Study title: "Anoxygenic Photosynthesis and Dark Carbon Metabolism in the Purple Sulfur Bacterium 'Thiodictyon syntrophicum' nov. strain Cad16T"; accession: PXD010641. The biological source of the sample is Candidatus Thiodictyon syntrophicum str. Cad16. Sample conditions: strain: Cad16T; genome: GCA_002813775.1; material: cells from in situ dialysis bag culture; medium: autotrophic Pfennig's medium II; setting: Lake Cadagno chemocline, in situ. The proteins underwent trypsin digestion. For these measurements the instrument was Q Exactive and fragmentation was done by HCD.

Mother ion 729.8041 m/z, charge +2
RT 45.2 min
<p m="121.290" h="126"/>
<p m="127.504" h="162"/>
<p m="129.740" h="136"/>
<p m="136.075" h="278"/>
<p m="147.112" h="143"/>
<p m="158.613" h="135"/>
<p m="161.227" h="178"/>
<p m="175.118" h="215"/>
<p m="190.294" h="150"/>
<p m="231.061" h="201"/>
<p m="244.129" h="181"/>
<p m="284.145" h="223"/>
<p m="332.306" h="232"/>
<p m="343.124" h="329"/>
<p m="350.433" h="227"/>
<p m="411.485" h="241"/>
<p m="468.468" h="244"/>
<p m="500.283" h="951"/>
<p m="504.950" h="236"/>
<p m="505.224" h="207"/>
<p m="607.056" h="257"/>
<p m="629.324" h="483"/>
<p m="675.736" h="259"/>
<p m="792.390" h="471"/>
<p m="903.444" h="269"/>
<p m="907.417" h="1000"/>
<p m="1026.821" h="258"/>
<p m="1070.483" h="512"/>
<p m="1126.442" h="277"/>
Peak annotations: 175.118 [y_1] | 500.283 [y_4] | 629.324 [y_5] | 792.390 [y_6] | 907.417 [y_7] | 1070.483 [y_8] | 231.061 [b_2] | 136.075 [Imm-Y]
Leading candidate: DDGTYDYEPVER
Certainty: secure
Monoisotopic mass: 1457.5947 Da
Mass error: -0.7 ppm
Explained intensity: 48%
Cleavages seen: 7 of 11
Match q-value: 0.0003
Residues the ladder does not order: G3-T4, P9-E11